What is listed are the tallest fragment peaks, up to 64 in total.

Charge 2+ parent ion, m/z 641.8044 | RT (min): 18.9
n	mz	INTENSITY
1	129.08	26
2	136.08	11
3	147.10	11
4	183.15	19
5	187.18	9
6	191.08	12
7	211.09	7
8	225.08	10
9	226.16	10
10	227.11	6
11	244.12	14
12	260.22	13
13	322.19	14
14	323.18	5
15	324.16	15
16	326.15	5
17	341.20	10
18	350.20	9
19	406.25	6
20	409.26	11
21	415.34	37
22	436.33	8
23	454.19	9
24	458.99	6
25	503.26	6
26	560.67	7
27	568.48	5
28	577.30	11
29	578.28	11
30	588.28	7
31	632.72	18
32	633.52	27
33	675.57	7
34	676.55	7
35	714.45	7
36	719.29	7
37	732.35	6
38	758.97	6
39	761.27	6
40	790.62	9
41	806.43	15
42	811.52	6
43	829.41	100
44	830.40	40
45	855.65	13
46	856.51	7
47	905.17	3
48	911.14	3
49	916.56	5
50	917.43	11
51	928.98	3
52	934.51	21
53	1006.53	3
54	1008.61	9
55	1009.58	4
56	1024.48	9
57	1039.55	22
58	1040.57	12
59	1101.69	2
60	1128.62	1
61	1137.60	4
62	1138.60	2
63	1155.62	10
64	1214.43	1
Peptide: QDPIPGSPDNSR
Confidence in the match: 99%
Chemical formula: C52H83N17O21
Theoretical neutral mass: 1281.5949 Da
Precursor mass error: -0.5 ppm
Explained intensity: 44%
Bonds covered: 5 of 11
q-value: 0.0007
Source protein: Rho GTPase-activating protein 7 (Dlc1, Q9R0Z9)
Residues: 123-134
Organism: Mus musculus
Assignments:
b2+	244.12
b3-NH3+	324.16
b3+	341.20
y8-H2O++	406.25
y8++	415.34
b4-H2O+	436.33
b4+	454.19
y5+	588.28
precursor-H2O++	632.72
y7-H2O+	714.45
y7+	732.35
y8-H2O+	811.52
y8+	829.41
y8+ isotope	830.40
y10+	1039.55
y10+ isotope	1040.57
y11-NH3+	1137.60
y11-NH3+ isotope	1138.60

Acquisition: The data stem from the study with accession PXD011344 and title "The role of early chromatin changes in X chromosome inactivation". The sample comes from Mus musculus. Nuclear extracts, anti-FLAG M2 magnetic bead IP, on-bead trypsin/LysC digestion, C18 StageTip desalting; nano-LC on 50 cm C18 column, 100 min gradient, Orbitrap Fusion with HCD fragmentation and ion trap MS2; label-free quantification. Sample details: strain: TX1072 female embryonic stem cell line or derived clone; material: embryonic stem cell nuclear extract; extract: anti-FLAG immunoprecipitation, on-bead digest. The peptides come from proteins digested with trypsin. Data were collected with HCD fragmentation on Orbitrap Fusion. Fragments were measured at unit resolution, so match them within 0.5 m/z.